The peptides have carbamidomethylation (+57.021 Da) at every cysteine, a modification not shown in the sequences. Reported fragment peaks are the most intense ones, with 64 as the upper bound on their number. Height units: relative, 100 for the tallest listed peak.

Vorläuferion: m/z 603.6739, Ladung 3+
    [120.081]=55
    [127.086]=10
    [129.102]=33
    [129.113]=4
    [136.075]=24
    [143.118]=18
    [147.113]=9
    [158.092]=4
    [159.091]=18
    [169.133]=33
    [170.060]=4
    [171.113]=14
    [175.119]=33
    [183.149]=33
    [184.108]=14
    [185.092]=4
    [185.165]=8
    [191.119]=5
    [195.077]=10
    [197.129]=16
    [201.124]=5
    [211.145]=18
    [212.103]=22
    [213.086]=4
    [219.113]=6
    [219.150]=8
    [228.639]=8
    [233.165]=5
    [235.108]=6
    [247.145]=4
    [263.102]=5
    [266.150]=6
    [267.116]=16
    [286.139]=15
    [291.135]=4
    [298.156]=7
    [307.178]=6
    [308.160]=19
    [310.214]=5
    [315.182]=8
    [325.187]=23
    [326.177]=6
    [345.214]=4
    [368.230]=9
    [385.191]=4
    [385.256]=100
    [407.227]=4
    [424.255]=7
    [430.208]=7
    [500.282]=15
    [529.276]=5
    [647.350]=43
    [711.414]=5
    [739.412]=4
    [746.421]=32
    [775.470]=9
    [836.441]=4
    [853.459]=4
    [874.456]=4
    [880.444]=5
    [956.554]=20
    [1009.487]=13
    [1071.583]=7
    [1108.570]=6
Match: NPLVWKDPLVFDPLR
Reliability: 0.99
Also possible: none found
Mass error: +0.8 ppm
Share of listed intensity explained: 65%
Backbone bonds with an ion: 10 of 14
From protein: Cytochrome P450, family 4, subfamily B, polypeptide 7 (CYP4A22, A0A8V0ZTD0)
Protein positions: 416-430
Neutral mass: 1808.000 Da
Matched peaks: 120.081 [imm(F)], 129.113 [imm(R)], 158.092 [y1-NH3], 159.091 [imm(W)], 175.119 [y1], 183.149 [internal PL-CO], 184.108 [a2], 185.092 [internal DP-CO], 195.077 [b2-NH3], 211.145 [internal PL], 212.103 [b2], 213.086 [internal DP], 219.150 [internal VF-CO], 235.108 [internal FD-CO], 247.145 [internal VF], 263.102 [internal FD], 307.178 [b3-H2O], 308.160 [b3-NH3], 310.214 [internal PLV], 315.182 [internal WK], 325.187 [b3], 368.230 [y3-NH3], 385.256 [y3], 407.227 [b4-NH3], 424.255 [b4], 430.208 [internal WKD], 500.282 [y4], 529.276 [internal VWKD], 647.350 [y5], 739.412 [internal PLVWKD], 746.421 [y6], 853.459 [b7], 956.554 [y8], 1071.583 [y9]

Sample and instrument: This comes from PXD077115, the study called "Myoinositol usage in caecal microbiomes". Taxon: Gallus gallus. Experimental condition: material: enrichment culture cell pellet from caecal digesta; treatment: 13C-labelled myo-inositol, 1 mM; dose: 1 mM; time: 8 hour incubation; medium: anaerobic minimal medium, 39 °C. Digestion enzyme: trypsin. Instrument and fragmentation method: Q Exactive HF, HCD.